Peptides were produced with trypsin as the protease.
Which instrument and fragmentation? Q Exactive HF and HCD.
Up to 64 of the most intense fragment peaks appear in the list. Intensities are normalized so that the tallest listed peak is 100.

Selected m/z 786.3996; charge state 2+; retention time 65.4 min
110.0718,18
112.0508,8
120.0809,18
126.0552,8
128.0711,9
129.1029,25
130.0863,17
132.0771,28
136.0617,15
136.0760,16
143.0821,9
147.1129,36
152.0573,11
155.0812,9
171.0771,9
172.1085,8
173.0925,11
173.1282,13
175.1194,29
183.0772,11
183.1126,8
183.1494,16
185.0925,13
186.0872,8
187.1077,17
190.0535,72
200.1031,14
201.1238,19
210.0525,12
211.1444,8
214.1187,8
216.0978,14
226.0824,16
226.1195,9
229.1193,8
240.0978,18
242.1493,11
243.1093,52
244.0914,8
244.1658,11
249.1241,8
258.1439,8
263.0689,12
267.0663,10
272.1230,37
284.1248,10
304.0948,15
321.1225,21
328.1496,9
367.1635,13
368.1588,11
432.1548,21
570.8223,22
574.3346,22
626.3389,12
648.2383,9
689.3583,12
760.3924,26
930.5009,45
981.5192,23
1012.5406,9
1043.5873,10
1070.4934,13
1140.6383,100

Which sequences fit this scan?
[Acetyl]-M[Oxidation]NQPIGIADSSRPK
Confidence in the match: 99%
Competing matches: -

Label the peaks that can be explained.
[(147.1129, "y1"), (244.1658, "y2"), (574.3346, "y5"), (689.3583, "y6"), (760.3924, "y7"), (930.5009, "y9"), (1043.5873, "y10"), (1140.6383, "y11"), (570.8223, "y11^2"), (190.0535, "b1"), (304.0948, "b2"), (432.1548, "b3"), (129.1029, "y1-H2O"), (130.0863, "y1-NH3"), (626.3389, "y12-NH3^2"), (240.0978, "b2-CH4SO"), (368.1588, "b3-CH4SO"), (242.1493, "GIA internal")]

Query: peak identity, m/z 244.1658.
Assignment for m/z 244.1658: y2, i.e. the last 2 residues (PK), charge 1+.

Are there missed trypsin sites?
Missed cleavages: none.

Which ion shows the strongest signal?
The peak at m/z 1140.6383 belongs to y11, i.e. the last 11 residues (PIGIADSSRPK), charge 1+.

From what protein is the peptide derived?
Nicotinic receptor-associated protein 1 (nra-1, Q9XUB9, Caenorhabditis elegans), residues 1 to 14.